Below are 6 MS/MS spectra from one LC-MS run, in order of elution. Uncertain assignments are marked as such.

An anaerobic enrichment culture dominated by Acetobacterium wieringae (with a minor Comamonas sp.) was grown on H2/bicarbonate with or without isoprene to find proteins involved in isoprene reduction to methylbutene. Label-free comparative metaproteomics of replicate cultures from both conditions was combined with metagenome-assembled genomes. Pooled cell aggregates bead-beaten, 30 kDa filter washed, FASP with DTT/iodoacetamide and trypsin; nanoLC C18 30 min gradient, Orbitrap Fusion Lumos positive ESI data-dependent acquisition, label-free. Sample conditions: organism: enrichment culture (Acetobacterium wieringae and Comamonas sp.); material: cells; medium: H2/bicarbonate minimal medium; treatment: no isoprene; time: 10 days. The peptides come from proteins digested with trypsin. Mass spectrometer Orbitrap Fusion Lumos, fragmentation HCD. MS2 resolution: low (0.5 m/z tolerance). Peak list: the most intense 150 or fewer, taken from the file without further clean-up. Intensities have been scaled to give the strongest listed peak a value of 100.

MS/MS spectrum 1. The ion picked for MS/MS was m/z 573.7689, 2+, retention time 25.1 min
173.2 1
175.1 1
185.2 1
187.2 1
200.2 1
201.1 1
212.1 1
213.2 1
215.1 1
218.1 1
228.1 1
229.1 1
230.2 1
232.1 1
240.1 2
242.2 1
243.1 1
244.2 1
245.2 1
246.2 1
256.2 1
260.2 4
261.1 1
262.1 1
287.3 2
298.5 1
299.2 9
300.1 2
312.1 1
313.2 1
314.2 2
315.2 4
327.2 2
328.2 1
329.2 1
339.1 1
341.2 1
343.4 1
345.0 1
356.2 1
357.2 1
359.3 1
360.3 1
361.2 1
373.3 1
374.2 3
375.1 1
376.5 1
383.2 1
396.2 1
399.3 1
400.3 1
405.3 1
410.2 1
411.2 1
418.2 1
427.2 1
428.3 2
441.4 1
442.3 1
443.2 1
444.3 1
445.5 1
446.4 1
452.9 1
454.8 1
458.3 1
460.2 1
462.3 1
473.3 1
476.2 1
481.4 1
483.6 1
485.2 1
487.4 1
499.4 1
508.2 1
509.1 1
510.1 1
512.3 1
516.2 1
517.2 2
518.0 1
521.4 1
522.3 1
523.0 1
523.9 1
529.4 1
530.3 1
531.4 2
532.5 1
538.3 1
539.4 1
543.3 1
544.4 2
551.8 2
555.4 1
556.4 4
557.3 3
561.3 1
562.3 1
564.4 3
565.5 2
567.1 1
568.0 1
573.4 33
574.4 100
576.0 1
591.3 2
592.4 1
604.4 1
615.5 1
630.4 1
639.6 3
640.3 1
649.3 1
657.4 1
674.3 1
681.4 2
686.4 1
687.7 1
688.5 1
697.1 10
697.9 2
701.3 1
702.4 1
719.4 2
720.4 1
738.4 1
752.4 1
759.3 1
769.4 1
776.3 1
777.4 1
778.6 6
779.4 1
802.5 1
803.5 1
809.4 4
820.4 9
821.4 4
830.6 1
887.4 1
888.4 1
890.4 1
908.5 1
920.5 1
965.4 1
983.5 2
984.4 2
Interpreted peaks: 260.2 y2; 462.3 y4; 591.3 y5; 719.4 y6; 820.4 y7; 983.5 y8; 327.2 b2; 428.3 b3; 556.4 b4; 887.4 b7; 357.2 y3-H2O; 701.3 y6-H2O; 702.4 y6-NH3; 410.2 b3-H2O; 538.3 b4-H2O; 299.2 a2; 400.3 a3; 592.4 y5 13C; 720.4 y6 13C; 821.4 y7 13C; 888.4 b7 13C; 984.4 y8 13C
ID: YYTQESDLK
Confidence in the match: near certain, 98%
Close rivals: none
Matched intensity: 16%

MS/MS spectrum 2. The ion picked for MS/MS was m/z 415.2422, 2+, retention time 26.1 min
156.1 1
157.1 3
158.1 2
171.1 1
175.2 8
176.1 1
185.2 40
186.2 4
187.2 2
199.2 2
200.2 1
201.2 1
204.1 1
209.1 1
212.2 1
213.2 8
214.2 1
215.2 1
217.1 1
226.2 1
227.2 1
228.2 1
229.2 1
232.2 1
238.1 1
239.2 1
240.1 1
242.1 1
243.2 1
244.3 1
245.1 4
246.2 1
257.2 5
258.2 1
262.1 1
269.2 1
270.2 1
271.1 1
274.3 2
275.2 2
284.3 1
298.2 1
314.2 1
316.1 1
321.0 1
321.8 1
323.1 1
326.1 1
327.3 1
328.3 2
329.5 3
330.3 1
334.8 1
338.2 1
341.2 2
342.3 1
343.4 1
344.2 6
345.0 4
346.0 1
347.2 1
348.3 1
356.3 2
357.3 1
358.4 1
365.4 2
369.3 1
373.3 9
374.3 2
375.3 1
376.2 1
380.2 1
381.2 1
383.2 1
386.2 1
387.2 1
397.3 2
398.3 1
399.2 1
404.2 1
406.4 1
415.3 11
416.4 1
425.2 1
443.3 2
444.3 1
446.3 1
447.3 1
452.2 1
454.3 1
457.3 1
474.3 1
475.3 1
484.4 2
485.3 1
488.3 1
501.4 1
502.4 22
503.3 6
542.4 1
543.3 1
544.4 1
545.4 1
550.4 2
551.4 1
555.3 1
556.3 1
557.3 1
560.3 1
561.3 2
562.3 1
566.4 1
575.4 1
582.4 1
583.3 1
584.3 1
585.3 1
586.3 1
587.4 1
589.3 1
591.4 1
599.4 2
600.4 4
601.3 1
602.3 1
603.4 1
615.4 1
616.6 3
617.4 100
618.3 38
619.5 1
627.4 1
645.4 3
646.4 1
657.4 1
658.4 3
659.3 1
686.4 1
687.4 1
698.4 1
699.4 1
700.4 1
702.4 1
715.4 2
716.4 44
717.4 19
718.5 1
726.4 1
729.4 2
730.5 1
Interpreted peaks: 175.2 y1; 274.3 y2; 373.3 y3; 502.4 y4; 617.4 y5; 716.4 y6; 213.2 b2; 157.1 y1-H2O; 257.2 y2-NH3; 356.3 y3-NH3; 484.4 y4-H2O; 600.4 y5-NH3; 185.2 a2; 357.3 y3-NH3 13C; 374.3 y3 13C; 503.3 y4 13C; 601.3 y5-NH3 13C; 618.3 y5 13C; 717.4 y6 13C
ID: IVDEVVR
Confidence in the match: very likely, 95%
Close rivals: none
Matched intensity: 68%

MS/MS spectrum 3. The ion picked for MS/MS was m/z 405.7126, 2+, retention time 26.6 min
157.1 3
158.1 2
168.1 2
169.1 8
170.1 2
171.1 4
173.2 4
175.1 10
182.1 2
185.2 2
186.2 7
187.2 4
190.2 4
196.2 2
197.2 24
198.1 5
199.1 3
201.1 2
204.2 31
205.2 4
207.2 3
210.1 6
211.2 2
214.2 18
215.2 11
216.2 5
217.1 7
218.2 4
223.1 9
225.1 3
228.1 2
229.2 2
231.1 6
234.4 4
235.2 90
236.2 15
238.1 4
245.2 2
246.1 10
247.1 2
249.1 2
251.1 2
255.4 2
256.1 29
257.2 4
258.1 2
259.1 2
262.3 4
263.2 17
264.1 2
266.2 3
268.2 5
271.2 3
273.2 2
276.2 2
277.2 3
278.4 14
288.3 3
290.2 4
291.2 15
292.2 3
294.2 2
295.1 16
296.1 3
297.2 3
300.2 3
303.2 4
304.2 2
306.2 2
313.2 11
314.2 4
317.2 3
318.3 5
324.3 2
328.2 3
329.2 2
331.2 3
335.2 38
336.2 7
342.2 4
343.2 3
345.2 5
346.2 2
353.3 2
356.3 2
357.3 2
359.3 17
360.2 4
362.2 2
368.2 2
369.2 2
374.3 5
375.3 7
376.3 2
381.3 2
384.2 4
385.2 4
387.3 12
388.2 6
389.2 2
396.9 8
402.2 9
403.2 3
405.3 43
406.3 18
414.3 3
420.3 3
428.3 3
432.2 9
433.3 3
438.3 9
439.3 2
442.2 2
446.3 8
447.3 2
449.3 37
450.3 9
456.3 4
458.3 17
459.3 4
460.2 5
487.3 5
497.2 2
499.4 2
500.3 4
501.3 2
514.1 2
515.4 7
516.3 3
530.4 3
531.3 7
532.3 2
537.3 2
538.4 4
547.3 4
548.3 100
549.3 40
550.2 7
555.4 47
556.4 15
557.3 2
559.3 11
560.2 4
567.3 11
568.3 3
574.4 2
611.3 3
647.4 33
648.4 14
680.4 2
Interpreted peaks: 204.2 y2; 335.2 y3; 449.3 y4; 548.3 y5; 647.4 y6; 263.2 b2; 432.2 y4-NH3; 458.3 b4-H2O; 235.2 a2; 433.3 y4-NH3 13C; 450.3 y4 13C; 549.3 y5 13C; 648.4 y6 13C
ID: YVVNMGK
Confidence in the match: very likely, 90%
Close rivals: none
Matched intensity: 37%

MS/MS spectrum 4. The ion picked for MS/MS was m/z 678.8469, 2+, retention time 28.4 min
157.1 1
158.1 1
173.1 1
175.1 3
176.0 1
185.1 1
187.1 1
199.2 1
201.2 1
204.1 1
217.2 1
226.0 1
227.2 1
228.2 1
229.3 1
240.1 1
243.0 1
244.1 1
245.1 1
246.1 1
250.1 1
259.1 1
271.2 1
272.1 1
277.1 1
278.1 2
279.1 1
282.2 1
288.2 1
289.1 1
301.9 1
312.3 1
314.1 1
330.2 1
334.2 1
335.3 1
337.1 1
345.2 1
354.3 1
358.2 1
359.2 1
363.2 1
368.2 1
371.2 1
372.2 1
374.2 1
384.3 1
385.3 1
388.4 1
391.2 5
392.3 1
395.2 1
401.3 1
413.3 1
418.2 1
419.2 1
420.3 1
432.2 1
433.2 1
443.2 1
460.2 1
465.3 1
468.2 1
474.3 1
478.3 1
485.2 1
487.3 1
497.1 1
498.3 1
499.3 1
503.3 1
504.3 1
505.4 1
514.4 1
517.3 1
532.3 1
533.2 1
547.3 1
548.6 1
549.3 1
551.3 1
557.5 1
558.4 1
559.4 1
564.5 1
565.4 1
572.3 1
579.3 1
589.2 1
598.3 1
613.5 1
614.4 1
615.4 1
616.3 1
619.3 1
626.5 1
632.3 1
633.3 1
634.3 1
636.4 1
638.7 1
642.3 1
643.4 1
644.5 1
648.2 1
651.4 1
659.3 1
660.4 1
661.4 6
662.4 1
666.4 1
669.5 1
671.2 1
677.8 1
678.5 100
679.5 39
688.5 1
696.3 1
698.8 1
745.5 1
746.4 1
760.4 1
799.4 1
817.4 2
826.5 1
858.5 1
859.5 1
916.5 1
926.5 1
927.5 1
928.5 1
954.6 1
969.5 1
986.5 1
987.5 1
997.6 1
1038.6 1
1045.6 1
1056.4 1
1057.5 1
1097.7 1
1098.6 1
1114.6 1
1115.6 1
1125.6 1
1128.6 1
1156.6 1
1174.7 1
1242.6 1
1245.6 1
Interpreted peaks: 175.1 y1; 517.3 y4; 632.3 y5; 745.5 y6; 858.5 y7; 986.5 y8; 1114.6 y9; 243.0 b2; 271.2 y2-H2O; 226.0 b2-NH3; 633.3 y5 13C; 746.4 y6 13C; 859.5 y7 13C; 987.5 y8 13C; 1115.6 y9 13C
ID: NQQQIIDEVNR
Confidence in the match: near certain, 99%
Close rivals: none
Matched intensity: 5%

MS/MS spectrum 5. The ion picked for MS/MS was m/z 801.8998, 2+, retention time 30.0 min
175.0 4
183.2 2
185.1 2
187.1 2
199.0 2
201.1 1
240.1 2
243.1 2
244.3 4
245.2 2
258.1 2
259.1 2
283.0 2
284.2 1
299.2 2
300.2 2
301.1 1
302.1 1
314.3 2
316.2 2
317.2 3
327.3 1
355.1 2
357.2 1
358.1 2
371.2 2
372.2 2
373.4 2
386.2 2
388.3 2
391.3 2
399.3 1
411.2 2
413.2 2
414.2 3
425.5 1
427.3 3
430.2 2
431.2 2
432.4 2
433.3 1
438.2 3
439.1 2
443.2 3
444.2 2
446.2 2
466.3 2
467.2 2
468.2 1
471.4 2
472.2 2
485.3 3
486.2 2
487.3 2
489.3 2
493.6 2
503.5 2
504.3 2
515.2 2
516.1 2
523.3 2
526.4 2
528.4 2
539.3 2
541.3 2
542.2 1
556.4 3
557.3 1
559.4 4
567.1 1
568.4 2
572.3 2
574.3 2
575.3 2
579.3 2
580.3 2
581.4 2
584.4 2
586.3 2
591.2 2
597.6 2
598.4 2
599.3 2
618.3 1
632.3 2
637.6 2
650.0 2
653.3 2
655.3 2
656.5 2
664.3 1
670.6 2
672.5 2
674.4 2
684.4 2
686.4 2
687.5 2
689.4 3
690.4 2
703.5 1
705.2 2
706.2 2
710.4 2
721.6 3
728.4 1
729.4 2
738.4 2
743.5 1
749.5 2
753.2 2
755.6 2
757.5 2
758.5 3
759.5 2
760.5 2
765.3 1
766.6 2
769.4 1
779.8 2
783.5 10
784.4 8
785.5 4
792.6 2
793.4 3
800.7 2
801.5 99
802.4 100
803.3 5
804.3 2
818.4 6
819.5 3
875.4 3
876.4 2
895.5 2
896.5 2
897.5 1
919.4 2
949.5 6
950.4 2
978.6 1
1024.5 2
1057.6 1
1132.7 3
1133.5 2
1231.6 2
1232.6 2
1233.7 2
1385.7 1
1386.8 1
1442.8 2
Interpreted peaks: nothing assigned
ID: unknown

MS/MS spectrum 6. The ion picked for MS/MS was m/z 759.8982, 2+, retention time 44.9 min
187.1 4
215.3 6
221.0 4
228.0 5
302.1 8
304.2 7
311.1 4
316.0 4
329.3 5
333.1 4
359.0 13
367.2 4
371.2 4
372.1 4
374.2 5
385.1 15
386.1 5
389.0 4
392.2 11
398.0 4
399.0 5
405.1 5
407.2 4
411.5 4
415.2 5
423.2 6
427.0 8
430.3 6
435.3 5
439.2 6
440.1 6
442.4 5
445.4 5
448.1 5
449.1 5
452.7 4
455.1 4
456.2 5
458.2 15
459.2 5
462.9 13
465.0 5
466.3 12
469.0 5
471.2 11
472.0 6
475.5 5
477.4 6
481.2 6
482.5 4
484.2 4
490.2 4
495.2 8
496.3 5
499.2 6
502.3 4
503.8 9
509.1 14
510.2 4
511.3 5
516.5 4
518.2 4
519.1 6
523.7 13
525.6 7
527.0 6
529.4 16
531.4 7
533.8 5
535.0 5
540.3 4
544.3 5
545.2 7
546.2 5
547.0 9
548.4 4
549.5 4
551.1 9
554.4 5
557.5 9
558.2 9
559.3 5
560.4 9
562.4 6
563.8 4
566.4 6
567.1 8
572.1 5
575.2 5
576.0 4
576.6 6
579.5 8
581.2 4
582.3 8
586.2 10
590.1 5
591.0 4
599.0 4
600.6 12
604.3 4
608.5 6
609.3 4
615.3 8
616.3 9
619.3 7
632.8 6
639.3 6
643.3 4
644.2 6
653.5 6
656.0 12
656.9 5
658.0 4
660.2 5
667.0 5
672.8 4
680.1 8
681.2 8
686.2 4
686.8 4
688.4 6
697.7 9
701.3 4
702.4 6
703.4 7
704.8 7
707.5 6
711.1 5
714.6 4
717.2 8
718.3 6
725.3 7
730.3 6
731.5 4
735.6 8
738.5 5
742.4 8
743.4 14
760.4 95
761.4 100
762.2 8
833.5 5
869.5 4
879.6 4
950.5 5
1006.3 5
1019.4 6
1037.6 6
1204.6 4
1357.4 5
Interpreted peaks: nothing assigned
ID: no confident match